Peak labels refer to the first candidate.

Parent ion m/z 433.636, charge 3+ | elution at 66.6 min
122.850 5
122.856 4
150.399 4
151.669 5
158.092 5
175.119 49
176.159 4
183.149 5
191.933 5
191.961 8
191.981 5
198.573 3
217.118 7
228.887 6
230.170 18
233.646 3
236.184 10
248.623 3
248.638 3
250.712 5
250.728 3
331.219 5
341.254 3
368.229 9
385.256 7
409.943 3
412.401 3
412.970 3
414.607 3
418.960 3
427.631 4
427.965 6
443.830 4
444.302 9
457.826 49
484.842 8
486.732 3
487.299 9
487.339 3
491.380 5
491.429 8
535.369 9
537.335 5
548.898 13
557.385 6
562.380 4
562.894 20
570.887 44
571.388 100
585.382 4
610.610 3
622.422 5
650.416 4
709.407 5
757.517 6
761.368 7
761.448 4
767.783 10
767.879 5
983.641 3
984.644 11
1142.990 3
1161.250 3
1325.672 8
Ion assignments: 457.826 [b(4)++], 175.119 [y(1)+], 562.894 [b(6)++], 230.170 [tag ion], 444.302 [b(2)+], 368.229 [y(3)-NH3+], 484.842 [y(6)++], 385.256 [y(3)+], 557.385 [b(3)+], 331.219 [b(1)+], 158.092 [y(1)-NH3+], 427.631 [precursor-H2O+++]
Proposed peptide: [TMT6plex]-TIIK[TMT6plex]PIR
P(correct): 90%
Formula: C55[13C]8H113N13[15N]2O13
Calculated monoisotopic mass: 1297.8851 Da
Bond coverage: 5 of 6
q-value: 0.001
From protein: UvrABC system protein B (uvrB, A0AAX0K4U5)
Taxon: Lacticaseibacillus rhamnosus

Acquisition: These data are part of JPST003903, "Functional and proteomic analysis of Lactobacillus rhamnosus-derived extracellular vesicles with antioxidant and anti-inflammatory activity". The origin of the sample is Lacticaseibacillus rhamnosus. Sample details: strain: BS-Pro-8 (KCTC 15876BP); material: bacterial vesicles (extracellular vesicles and cell-derived vesicles, pooled); method: TMT 6-plex, nano-LC C18, Orbitrap Exploris 480; tmt channels: extracellular vesicles and cell-derived vesicles. The digestion used trypsin. Fragmented using HCD.